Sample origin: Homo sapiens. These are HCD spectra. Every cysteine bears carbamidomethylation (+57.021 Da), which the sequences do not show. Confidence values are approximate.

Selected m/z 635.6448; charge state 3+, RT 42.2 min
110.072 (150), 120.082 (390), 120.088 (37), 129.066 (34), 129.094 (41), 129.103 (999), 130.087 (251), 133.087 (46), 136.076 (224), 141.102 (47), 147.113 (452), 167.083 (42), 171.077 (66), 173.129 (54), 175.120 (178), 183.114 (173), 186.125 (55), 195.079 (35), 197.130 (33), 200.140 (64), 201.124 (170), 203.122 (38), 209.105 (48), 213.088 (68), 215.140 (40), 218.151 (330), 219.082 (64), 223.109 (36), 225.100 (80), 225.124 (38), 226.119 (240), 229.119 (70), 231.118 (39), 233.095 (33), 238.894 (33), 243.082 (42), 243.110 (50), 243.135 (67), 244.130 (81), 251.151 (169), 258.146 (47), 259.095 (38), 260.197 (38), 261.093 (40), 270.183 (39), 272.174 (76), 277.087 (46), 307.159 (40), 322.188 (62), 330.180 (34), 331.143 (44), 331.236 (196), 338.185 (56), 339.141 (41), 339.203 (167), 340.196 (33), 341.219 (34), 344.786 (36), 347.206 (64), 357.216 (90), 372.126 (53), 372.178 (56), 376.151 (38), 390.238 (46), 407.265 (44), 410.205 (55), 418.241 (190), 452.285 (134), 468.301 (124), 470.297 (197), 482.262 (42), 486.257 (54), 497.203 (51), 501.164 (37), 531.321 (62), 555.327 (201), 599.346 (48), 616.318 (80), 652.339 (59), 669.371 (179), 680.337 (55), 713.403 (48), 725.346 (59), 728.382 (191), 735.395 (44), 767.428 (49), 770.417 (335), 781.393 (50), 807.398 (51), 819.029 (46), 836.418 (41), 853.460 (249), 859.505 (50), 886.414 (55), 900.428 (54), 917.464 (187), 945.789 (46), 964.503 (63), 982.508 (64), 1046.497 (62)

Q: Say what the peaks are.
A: immonium H (110.07), y1-H2O (129.10), y1-NH3 (130.09), y1 (147.11), y2-H2O (200.14), a2 (201.12), y2 (218.15), b2 (229.12), internal HLA (322.19), y3 (331.24), internal SHL (338.19), internal NSH (339.14), b3-H2O (339.20), b3 (357.22), internal IEE (372.18), b4-H2O (452.29), y4 (468.30), b4 (470.30), internal DKIE (486.26), y5 (555.33), b5 (599.35), y6-NH3 (652.34), y6 (669.37), b6 (728.38), y7 (770.42), y8-CH4SO (853.46), y8-NH3 (900.43), y8 (917.46), y9 (1046.50)

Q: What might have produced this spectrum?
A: LDKIEEMEM[Oxidation]TNSHLAK [99%]